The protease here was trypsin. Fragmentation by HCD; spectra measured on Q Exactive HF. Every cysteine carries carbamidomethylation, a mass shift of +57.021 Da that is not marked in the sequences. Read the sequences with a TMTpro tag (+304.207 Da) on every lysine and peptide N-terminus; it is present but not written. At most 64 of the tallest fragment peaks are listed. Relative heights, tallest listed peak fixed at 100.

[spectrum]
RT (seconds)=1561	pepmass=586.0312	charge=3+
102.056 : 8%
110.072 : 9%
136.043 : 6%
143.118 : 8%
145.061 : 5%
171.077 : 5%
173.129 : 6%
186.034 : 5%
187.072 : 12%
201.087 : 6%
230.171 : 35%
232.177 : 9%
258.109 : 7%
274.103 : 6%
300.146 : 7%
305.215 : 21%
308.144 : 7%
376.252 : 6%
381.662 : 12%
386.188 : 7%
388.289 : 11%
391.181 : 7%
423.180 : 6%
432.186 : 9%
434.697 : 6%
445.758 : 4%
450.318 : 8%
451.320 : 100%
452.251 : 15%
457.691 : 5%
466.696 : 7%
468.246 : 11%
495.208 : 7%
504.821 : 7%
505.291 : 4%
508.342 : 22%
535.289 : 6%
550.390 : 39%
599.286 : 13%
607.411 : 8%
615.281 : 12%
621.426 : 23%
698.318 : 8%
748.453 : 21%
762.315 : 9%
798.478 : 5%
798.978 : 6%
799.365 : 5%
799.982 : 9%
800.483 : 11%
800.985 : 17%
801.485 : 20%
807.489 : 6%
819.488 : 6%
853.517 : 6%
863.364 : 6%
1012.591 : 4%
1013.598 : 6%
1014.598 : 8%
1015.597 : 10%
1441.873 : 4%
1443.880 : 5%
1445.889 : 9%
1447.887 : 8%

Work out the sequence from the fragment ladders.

The precursor ion (m/z 586.0312, charge 3+) has a neutral mass of 1755.072 Da.

The y series goes from the C-terminus, and its starting value is water plus a proton (19.018):
y1 451.320: +432.302 = K(+304.21)
y 748.453: +297.133 = an unread stretch
y 819.488: +71.035 = A
Gap from the last y ion to MH+: 936.59 = an unread stretch

b ions: N-terminus first, starting mass one proton (1.007):
b1 376.252: +375.245 = A with the terminal +304.21
b2 505.291: +129.039 = E

Across the two ladders, b 505.291 to the complement of y 819.488: 432.31 = K(+304.21)

That gives AEKA<297.133>K; these steps do not settle the rest.

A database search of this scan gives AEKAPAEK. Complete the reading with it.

297.133 Da is PAE, whose residues add up to 297.132.
Peptide mass: 1755.071 Da (calculated).

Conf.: very strong, 99%
Fragment ions: [(451.320, "y1"), (748.453, "y4"), (819.488, "y5"), (376.252, "b1"), (505.291, "b2"), (504.821, "b4++"), (801.485, "y5-H2O"), (102.056, "immonium E"), (305.215, "tag ion")]